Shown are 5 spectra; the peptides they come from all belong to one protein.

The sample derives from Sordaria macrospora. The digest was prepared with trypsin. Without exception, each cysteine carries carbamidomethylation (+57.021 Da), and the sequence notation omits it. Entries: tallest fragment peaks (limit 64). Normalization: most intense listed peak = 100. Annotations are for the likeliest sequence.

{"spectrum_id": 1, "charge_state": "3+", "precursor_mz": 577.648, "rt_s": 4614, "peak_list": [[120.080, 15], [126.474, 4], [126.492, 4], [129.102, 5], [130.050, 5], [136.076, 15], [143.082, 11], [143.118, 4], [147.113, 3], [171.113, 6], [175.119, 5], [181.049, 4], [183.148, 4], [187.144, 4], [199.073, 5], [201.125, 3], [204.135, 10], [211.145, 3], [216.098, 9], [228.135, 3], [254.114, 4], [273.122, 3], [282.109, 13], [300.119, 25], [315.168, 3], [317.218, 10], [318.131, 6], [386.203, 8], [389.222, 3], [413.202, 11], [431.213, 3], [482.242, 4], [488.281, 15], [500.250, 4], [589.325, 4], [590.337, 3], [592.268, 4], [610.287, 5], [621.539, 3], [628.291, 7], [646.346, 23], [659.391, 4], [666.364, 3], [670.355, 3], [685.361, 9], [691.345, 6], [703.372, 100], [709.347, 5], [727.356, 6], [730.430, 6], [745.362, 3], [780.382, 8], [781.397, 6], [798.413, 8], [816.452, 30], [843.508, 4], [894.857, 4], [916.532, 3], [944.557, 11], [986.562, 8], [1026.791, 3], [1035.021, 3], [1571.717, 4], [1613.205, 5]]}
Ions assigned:
- 129.102: y1-H2O
- 130.050: b1
- 143.118: VA-CO internal
- 147.113: y1
- 171.113: VA internal
- 199.073: b2-H2O
- 201.125: TV internal
- 204.135: y2
- 216.098: NT internal
- 228.135: IN internal
- 300.119: b3-H2O
- 315.168: y7-NH3++
- 317.218: y3
- 318.131: b3
- 386.203: NTVA internal
- 413.202: b4-H2O
- 431.213: b4
- 488.281: y5
- 589.325: y6
- 628.291: b6-H2O
- 646.346: y7
- 685.361: y8-H2O
- 703.372: y8
- 727.356: b7-H2O
- 816.452: y9
- 986.562: y11
Likeliest peptide: (ac)-SSTINTVAVLGGTGNLGK 99%

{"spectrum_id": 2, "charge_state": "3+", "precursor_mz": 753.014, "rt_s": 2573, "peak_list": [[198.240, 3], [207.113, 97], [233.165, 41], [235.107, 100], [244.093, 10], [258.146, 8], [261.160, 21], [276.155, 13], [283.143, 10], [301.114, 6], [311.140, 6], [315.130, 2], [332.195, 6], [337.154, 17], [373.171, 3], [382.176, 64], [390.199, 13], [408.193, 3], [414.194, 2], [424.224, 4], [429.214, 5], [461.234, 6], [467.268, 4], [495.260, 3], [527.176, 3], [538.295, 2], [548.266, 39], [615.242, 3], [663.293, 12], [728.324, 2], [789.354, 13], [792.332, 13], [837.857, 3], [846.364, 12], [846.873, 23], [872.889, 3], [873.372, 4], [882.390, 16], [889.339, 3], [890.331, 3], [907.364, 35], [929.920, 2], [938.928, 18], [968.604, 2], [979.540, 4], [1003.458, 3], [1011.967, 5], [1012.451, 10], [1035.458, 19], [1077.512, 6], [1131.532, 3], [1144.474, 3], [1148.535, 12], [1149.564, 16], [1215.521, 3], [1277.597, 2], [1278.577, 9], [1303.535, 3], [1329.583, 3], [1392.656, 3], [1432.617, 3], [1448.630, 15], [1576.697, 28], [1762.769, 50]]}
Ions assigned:
- 207.113: a2
- 233.165: FL-CO internal
- 235.107: b2
- 244.093: NE internal
- 258.146: y2-H2O
- 261.160: FL internal
- 276.155: y2
- 283.143: YF-CO internal
- 301.114: GNE internal
- 311.140: YF internal
- 315.130: ANE internal
- 332.195: FLA internal
- 373.171: y3-NH3
- 382.176: b3
- 390.199: y3
- 424.224: YFL internal
- 461.234: y4
- 467.268: a4
- 495.260: b4
- 548.266: y5
- 663.293: y6
- 789.354: b15-NH3++
- 792.332: y7
- 837.857: y16-NH3++
- 846.364: y16++
- 846.873: b16-NH3++
- 872.889: y17-H2O++
- 873.372: y17-NH3++
- 890.331: y8-NH3
- 907.364: y8
- 929.920: y18-NH3++
- 1003.458: y19-NH3++
- 1011.967: y19++
- 1035.458: y9
- 1148.535: y10
- 1277.597: y11
- 1448.630: y13
- 1576.697: y15
- 1762.769: y17
Likeliest peptide: AYFLADGAGNELKDEDSANEK 99%

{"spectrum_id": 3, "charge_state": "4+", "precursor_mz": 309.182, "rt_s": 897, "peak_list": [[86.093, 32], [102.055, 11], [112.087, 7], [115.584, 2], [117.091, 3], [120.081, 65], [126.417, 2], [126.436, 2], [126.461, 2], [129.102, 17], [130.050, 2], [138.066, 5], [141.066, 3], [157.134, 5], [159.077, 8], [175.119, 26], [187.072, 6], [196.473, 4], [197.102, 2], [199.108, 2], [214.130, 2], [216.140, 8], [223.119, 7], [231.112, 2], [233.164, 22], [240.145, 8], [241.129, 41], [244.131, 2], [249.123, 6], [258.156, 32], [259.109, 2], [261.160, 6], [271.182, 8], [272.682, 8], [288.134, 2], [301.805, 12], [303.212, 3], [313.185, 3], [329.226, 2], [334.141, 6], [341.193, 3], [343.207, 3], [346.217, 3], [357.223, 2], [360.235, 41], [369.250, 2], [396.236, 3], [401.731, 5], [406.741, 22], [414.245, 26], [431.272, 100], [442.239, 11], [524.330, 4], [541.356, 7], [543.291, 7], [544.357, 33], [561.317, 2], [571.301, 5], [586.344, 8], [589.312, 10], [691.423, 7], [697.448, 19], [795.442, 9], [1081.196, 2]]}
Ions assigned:
- 102.055: Imm-E
- 112.087: Imm-R-NH3
- 120.081: Imm-F
- 159.077: GE-CO internal
- 175.119: y1
- 187.072: GE internal
- 216.140: y4++
- 233.164: FL-CO internal
- 240.145: b2-H2O
- 241.129: b2-NH3
- 258.156: b2
- 261.160: FL internal
- 272.682: y5++
- 303.212: y2
- 329.226: a3
- 334.141: GEF internal
- 343.207: y3-NH3
- 346.217: y6++
- 357.223: b3
- 360.235: y3
- 396.236: b4-H2O
- 401.731: y7-H2O++
- 414.245: b4
- 431.272: y4
- 442.239: RVGE internal
- 543.291: b5
- 544.357: y5
- 691.423: y6
Likeliest peptide: TRVGEFLAGKR 99%

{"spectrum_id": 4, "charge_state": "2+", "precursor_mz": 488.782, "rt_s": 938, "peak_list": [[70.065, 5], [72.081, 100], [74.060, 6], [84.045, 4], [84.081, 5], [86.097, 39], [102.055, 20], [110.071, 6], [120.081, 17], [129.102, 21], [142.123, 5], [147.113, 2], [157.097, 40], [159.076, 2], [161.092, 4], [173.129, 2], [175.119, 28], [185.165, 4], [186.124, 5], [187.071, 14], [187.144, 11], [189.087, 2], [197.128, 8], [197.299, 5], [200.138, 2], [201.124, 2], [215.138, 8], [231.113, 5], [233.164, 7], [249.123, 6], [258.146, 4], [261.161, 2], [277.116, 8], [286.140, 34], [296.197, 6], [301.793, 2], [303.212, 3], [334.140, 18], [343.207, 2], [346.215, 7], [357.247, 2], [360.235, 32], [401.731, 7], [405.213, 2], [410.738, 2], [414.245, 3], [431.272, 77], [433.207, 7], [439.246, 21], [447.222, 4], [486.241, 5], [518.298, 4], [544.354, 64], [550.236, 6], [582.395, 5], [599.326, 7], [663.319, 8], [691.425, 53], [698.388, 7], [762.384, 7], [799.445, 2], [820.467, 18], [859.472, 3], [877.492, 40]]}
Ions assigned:
- 72.081: Imm-V
- 84.045: Imm-E-H2O
- 84.081: Imm-K-NH3
- 86.097: Imm-L/I
- 102.055: Imm-E
- 120.081: Imm-F
- 129.102: a2
- 157.097: b2
- 159.076: GE-CO internal
- 175.119: y1
- 186.124: GK internal
- 187.071: GE internal
- 233.164: FL-CO internal
- 249.123: EF-CO internal
- 258.146: a3
- 261.161: FL internal
- 277.116: EF internal
- 286.140: b3
- 303.212: y2
- 334.140: GEF internal
- 343.207: y3-NH3
- 346.215: y6++
- 360.235: y3
- 401.731: b8++
- 405.213: a4
- 410.738: y7++
- 414.245: y4-NH3
- 431.272: y4
- 433.207: b4
- 439.246: y8++
- 447.222: GEFL internal
- 544.354: y5
- 599.326: b6-H2O
- 691.425: y6
- 820.467: y7
- 859.472: y8-H2O
- 877.492: y8
Likeliest peptide: VGEFLAGKR 99%

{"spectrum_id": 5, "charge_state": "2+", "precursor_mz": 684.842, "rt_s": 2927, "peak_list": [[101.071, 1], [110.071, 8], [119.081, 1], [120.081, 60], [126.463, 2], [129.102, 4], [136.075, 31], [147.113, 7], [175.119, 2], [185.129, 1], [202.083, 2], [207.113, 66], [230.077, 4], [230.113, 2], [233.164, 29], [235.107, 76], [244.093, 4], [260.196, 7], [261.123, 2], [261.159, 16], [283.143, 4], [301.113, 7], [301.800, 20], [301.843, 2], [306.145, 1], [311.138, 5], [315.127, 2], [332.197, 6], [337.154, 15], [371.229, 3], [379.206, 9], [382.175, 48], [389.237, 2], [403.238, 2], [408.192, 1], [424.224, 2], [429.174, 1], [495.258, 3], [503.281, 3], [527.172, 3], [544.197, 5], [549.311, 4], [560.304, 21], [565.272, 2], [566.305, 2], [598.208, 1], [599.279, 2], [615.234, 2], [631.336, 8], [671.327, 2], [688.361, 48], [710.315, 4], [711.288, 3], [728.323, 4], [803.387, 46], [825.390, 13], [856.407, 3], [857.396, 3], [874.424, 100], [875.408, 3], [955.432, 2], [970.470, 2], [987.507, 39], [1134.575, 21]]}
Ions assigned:
- 120.081: Imm-F
- 129.102: y1-H2O
- 136.075: Imm-Y
- 147.113: y1
- 185.129: LA internal
- 207.113: a2
- 233.164: FL-CO internal
- 235.107: b2
- 244.093: NE internal
- 260.196: y2
- 261.159: FL internal
- 283.143: YF-CO internal
- 311.138: YF internal
- 315.127: ADGA internal
- 332.197: FLA internal
- 371.229: y3-H2O
- 382.175: b3
- 389.237: y3
- 424.224: YFL internal
- 495.258: b4
- 503.281: y4
- 560.304: y5
- 631.336: y6
- 688.361: y7
- 803.387: y8
- 856.407: y9-H2O
- 857.396: y9-NH3
- 874.424: y9
- 987.507: y10
- 1134.575: y11
Likeliest peptide: AYFLADGAGNELK 99%
Likely also present: NDATQEQTDVHSFGHLEPYADGFR (4+, m/z 684.31): y1 175.119, b2 230.077, b3 301.113, y3 379.206, y5 565.272, y7 825.390

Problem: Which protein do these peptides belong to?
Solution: NmrA-like domain-containing protein (SMACR_07474, A0A8S8ZJ84).

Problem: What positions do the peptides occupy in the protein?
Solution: SSTINTVAVLGGTGNLGK (2-19), TRVGEFLAGKR (120-130), VGEFLAGKR (122-130), AYFLADGAGNELK (268-280), AYFLADGAGNELKDEDSANEK (268-288).

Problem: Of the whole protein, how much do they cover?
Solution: Covered: 50 of 312 residues = 16%.